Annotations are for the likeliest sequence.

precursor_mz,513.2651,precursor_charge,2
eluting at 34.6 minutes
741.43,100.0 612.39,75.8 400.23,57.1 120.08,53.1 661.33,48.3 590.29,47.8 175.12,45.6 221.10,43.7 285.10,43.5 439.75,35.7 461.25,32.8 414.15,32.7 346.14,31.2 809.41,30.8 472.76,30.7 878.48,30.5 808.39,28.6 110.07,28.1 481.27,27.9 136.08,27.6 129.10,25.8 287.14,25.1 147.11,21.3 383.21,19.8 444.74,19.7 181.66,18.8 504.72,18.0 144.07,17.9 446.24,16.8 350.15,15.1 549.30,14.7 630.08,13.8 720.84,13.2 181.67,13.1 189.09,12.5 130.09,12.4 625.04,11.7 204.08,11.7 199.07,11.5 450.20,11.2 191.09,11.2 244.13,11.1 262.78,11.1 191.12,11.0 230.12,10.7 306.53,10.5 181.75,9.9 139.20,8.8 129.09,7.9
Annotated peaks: y7 at 741.43; y6 at 612.39; y4 at 400.23; y1 at 175.12; b2-CH4SO at 221.10; b2 at 285.10; y8 2+ at 439.75; b3 at 414.15; y8 at 878.48; immonium H at 110.07; p-CH4SO 2+ at 481.27; y4-NH3 at 383.21; b3-CH4SO at 350.15
Plausible peptides: {"M(ox)HEVIPGAR": "99%"}
Monoisotopic mass: 1024.5124 Da
Error: +3.2 ppm
Intensity explained: 44%
Neutral mass: 1024.516 Da

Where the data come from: The biological source of the sample is Mycobacterium tuberculosis H37Rv. The digestion used trypsin. The spectra were recorded on Orbitrap Eclipse.